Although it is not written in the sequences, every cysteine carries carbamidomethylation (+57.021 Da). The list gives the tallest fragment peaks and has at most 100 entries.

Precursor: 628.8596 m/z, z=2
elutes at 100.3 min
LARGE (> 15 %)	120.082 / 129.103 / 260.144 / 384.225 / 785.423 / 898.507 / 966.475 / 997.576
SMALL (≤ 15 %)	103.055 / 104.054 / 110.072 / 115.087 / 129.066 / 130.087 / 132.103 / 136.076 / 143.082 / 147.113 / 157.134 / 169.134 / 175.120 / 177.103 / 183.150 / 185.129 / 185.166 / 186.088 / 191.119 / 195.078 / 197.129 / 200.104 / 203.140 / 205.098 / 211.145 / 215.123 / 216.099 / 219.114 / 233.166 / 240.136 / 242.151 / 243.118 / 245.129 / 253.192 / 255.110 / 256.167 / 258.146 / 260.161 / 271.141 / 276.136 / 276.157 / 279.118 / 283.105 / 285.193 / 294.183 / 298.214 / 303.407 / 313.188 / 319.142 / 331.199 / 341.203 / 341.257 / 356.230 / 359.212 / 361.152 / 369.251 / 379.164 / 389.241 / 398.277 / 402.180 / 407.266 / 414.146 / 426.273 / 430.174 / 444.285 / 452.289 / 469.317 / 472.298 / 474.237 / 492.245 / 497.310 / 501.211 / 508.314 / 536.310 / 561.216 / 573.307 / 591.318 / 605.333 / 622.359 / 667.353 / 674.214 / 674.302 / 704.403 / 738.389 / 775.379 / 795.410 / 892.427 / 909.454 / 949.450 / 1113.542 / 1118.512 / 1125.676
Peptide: MKVIYNTLFK (99%)
Modified residues: none | Theoretical neutral mass: 1255.6999 Da | Share of listed intensity explained: 47% | Bond coverage: 9 of 9 | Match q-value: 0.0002 | Order not shown by the fragments: none
Peak identities: y1 (147.113), y2 (294.183), y3 (407.266), y4 (508.314), y5 (622.359), y6 (785.423), y7 (898.507), y8 (997.576), y9 (1125.676), b2 (260.144), b3 (359.212), b4 (472.298), y1-H2O (129.103), y1-NH3 (130.087), y5-NH3 (605.333), b2-NH3 (243.118), b3-H2O (341.203), internal KVI (341.257), internal YNT-H2O (361.152), internal YNT (379.164), internal IYNT (492.245), immonium M (104.054), immonium F (120.082), immonium Y (136.076)
Another precursor seems to contribute: AAFGNGAMFIEK/2 at m/z 628.31, with b2 (143.082), y2 (276.157), y3 (389.241), y4 (536.310), y5 (667.353), y6 (738.389), y7 (795.410), y8 (909.454), y9 (966.475), y10 (1113.542)

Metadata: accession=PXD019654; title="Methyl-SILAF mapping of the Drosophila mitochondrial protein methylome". Organism(s): Drosophila melanogaster. The digestion used trypsin. Method used for fragmentation: HCD.